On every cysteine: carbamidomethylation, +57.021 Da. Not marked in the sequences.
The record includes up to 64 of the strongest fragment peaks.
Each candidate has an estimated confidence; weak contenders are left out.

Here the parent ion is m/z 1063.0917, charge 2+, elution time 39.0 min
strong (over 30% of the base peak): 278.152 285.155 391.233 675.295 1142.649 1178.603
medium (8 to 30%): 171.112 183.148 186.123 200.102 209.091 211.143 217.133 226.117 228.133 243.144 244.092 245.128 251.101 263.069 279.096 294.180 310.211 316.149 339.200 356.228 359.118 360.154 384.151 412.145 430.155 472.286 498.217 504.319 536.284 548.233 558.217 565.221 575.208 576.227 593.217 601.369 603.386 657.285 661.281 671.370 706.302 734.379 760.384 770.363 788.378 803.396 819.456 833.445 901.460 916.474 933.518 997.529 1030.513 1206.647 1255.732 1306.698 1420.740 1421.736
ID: LNETQVLLKEENIPIPFK
Estimated confidence: 90%
Could also be: n/a
Formula: C98H161N23O29; Monoisotopic mass: 2124.1831 Da; Matched intensity: 15%; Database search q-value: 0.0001; Observed mass: 2124.169 Da
Ions assigned: [(228.133, "b2"), (294.180, "y2"), (391.233, "y3"), (504.319, "y4"), (601.369, "y5")]
Likely also present: AGADDYLNKPFDSEVLLMK, 2+, precursor 1063.52. Ions: b3 200.102, y2 278.152, b5 430.155, b6 593.217, y5 603.386, b7 706.302, y10 1178.603, y11 1306.698, y12 1420.740

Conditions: The sample analysed here came from Flavobacterium johnsoniae UW101. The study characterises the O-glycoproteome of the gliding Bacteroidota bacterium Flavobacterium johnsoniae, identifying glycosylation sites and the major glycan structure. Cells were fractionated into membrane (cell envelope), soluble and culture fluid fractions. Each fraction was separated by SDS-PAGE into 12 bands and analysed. Sample conditions: strain: UW101; material: soluble fraction; extract: SDS-PAGE gel bands, trypsin digest. The proteins underwent trypsin digestion. Note that the instrument was Orbitrap Fusion Lumos.